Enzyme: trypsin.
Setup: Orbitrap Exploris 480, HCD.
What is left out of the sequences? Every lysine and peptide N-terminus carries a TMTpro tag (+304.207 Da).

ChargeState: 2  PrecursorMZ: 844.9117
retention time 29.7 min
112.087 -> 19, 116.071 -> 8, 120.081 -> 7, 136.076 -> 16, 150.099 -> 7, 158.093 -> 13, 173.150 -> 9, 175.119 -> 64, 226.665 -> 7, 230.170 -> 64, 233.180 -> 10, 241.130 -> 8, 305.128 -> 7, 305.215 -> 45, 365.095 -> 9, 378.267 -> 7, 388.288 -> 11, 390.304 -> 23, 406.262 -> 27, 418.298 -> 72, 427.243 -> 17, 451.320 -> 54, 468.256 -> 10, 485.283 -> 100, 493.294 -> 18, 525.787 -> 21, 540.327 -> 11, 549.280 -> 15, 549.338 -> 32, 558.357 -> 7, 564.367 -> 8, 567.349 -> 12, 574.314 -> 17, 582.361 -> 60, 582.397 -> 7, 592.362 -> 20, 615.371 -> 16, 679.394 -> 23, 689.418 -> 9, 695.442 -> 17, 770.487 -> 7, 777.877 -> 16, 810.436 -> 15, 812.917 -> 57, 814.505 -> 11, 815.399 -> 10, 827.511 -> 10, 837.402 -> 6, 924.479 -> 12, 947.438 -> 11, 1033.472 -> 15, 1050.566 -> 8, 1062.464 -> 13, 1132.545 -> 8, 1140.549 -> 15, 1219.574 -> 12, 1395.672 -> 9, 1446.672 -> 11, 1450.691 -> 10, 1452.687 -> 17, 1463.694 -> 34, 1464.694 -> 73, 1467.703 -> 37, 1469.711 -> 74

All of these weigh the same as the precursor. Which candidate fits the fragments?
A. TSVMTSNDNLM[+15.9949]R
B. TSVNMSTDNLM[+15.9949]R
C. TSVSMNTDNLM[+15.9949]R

The peptide is TSVSMNTDNLM[+15.9949]R (C). Count the b and y ions that match: 6 for A, 7 for B and 9 for C.

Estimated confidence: near certain
Interpreted peaks:
imm. R-NH3 112.087
y(1)-NH3 158.093
y(1) 175.119
y(2)-NH3 305.128
tag ion 305.215
a(1) 378.267
b(1) 406.262
y(4)-CH4SO 485.283
b(2) 493.294
y(4) 549.280
a(3) 564.367
b(3) 592.362
b(4) 679.394
b(5) 810.436
precursor-CH4SO++ 812.917
y(7)-CH4SO 815.399
b(6) 924.479
y(9)-CH4SO 1033.472
y(10)-CH4SO 1132.545
b(8) 1140.549
y(11)-CH4SO 1219.574